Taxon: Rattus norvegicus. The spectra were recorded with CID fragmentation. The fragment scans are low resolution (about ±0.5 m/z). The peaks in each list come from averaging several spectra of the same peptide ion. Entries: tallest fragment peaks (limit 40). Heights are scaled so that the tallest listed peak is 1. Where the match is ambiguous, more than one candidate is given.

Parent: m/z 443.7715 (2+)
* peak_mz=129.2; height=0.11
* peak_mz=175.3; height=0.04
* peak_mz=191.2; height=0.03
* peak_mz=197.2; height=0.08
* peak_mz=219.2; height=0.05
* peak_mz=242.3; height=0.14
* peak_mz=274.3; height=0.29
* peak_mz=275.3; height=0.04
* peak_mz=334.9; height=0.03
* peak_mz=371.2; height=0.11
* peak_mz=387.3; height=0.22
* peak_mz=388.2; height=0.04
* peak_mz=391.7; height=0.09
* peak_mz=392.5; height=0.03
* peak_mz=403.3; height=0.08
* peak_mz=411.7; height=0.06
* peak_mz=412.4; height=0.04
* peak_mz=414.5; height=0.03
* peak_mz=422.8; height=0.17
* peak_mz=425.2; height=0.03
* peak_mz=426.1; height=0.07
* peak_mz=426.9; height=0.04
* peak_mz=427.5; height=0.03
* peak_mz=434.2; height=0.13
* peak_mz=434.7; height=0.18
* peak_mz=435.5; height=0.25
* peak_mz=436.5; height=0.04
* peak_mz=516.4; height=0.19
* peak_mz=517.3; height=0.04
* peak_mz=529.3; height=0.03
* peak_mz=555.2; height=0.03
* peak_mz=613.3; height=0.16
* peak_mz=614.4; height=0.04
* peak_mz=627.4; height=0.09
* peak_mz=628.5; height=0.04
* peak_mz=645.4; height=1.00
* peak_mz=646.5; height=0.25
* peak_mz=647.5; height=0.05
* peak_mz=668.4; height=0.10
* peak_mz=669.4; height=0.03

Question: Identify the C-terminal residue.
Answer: Residue: arginine (R).

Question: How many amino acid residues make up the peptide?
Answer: 7 residues.

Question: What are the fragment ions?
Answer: 175.3 y1, 242.3 b2, 274.3 y2, 371.2 b3, 387.3 y6^2, 403.3 y3, 434.7 p-H2O^2, 516.4 y4, 517.3 y4 M+1, 613.3 b5, 614.4 b5 M+1, 627.4 y5-H2O, 628.5 y5-H2O M+1, 645.4 y5, 646.5 y5 M+1

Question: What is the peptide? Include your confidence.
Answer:
1) LKELEVR (firm)

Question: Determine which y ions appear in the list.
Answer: y1, y2, y3, y4, y5 and y6.